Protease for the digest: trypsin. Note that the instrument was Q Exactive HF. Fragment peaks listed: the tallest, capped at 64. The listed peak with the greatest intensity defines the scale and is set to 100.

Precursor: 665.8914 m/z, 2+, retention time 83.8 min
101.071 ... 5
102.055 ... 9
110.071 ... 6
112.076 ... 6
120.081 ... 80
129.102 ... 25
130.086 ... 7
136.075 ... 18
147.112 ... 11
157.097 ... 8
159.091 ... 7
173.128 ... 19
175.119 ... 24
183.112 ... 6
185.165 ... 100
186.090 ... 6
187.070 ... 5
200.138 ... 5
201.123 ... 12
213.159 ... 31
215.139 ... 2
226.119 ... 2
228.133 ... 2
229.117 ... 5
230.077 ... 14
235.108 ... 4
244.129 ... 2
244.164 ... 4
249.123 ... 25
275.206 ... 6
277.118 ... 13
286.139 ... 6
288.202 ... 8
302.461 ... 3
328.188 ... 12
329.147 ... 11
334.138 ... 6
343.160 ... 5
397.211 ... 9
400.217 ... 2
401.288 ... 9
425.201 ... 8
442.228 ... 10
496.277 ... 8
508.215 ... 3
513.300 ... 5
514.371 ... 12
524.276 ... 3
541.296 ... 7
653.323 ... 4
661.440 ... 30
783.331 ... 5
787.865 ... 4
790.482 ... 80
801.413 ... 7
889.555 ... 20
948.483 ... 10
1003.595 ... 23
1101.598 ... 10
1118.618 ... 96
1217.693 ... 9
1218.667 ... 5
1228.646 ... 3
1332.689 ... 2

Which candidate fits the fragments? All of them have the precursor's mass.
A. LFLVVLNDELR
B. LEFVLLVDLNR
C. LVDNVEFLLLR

Result: C, LVDNVEFLLLR. The matched b and y ions number 3 for A, 2 for B and 14 for C.

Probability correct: 0.99
Assignments:
a(2): 185.165
y(9): 1118.618
imm. F: 120.081
y(6): 790.482
b(2): 213.159
y(5): 661.440
internal EF-CO: 249.123
y(1): 175.119
y(8): 1003.595
y(7): 889.555
internal DN: 230.077
internal EF: 277.118
b(3): 328.188
y(4): 514.371
internal VE-CO: 201.123
internal VDN: 329.147
b(4): 442.228
y(9)-NH3: 1101.598
y(3): 401.288
imm. E: 102.055
y(10): 1217.693
y(2): 288.202
b(4)-NH3: 425.201
b(5): 541.296
a(5): 513.300
internal VE: 229.117
internal NVE: 343.160
b(6)-NH3: 653.323
b(5)-NH3: 524.276